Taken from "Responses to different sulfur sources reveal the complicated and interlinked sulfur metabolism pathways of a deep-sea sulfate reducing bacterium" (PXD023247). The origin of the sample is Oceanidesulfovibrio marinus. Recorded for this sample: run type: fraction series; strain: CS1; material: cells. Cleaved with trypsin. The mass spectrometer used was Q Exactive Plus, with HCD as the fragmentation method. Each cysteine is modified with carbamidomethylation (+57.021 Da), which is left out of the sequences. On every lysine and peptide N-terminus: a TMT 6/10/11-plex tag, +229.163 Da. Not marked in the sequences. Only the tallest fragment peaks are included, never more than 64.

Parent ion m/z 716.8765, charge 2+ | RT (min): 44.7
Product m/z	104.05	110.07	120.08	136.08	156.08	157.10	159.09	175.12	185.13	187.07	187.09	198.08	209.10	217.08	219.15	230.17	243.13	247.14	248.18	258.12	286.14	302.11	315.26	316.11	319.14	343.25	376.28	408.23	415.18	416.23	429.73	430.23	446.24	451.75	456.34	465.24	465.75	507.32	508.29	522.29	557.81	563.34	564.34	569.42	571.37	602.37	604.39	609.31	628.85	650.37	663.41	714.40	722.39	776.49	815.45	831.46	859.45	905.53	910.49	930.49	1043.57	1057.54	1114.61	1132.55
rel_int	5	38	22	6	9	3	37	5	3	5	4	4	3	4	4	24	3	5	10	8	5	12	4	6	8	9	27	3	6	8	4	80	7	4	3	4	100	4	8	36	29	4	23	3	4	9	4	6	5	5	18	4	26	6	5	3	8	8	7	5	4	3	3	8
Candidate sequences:
  TDYLHALAWN (prob. 0.99)
Modifications: only the fixed ones | Elemental formula: C64[13C]4H98N15[15N]O18 | Calculated monoisotopic mass: 1431.7350 Da | Precursor mass error: +2.4 ppm | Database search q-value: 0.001 | Specificity: one end was not made by the enzyme
Interpreted peaks: 110.07: immonium H, 136.08: immonium Y, 159.09: immonium W, 185.13: int AL, 209.10: int HA, 230.17: cleaved tag, 258.12: int AW, 302.11: y2-NH3, 319.14: y2, 430.23: b5++, 446.24: b2, 465.75: b6++, 522.29: b7++, 557.81: b8++, 609.31: b3, 722.39: b4, 831.46: a5, 859.45: b5, 930.49: b6, 1043.57: b7, 1114.61: b8